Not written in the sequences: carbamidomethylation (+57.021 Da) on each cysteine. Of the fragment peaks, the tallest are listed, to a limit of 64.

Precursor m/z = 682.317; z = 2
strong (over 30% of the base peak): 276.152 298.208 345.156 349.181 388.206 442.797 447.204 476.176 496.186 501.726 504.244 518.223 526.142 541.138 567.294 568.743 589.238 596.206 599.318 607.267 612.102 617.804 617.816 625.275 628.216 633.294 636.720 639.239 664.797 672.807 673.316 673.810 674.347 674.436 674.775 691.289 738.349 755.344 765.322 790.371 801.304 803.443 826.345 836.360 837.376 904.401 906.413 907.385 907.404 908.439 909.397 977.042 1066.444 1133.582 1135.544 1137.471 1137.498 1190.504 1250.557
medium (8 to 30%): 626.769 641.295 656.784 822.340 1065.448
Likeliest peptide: ITNQAAVY[Phospho]FEK
Reliability: near certain, 99%
Modified residues: phosphorylation on Y8
Chemical formula: C59H91N14O21P
Calculated mass: 1362.6221 Da
Intensity explained: 20%
Protein: Stress-induced-phosphoprotein 1 (STIP1, P31948)
Position in protein: 262-272
Species: Homo sapiens
Measured neutral mass: 1362.619 Da
Specificity: one end was not made by the enzyme
Order taken from the database: T2-N3, V7-F9, E10-K11
Labelled peaks: 276.15 y2; 765.32 y5; 836.36 y6; 907.40 y7; 518.22 y8 2+; 1250.56 y10; 599.32 b6; 673.32 precursor-H2O 2+; 673.81 precursor-NH3 2+

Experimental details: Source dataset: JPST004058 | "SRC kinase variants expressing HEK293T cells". The sample is from Homo sapiens. Experimental condition: strain: HEK293T; material: cell lysate; extract: TiO2 phosphopeptide enrichment. The digestion used trypsin.